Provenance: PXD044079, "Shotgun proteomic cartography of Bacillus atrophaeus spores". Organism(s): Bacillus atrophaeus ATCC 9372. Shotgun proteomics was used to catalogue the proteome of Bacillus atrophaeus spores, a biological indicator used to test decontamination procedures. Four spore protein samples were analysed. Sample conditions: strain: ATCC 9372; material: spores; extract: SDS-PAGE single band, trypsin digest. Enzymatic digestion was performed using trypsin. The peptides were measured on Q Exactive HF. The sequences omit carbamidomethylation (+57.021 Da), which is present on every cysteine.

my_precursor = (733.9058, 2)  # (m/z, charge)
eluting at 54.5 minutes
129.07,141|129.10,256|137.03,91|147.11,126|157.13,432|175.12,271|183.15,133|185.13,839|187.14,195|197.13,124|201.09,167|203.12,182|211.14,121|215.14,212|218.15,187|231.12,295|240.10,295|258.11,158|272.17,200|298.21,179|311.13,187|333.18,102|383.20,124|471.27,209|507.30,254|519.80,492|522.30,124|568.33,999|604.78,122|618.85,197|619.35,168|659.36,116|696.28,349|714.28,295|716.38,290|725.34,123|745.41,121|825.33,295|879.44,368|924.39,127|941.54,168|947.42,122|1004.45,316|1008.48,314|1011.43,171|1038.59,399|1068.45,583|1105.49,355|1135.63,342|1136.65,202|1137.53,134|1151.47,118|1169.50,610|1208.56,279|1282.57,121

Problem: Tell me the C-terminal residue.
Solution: R (arginine).

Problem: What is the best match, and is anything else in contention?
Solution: VMTPPPVKEEALR
Match confidence: 0.99

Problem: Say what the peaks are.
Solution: y1+ = 175.12; a2+ = 203.12; b2+ = 231.12; y8++ = 471.27; y9++ = 519.80; y10++ = 568.33; y11++ = 618.85; y6+ = 745.41; y8+ = 941.54; y9+ = 1038.59; y10+ = 1135.63
Probable second peptide in the scan: IAITGSVESM[Oxidation]EDAK/2 at m/z 733.86, with y1+ = 147.11; b2+ = 185.13; y2+ = 218.15; b3+ = 298.21; y3+ = 333.18; y6+ = 696.28; y8+ = 924.39; y9+ = 1011.43; y10+ = 1068.45; y11+ = 1169.50; y12+ = 1282.57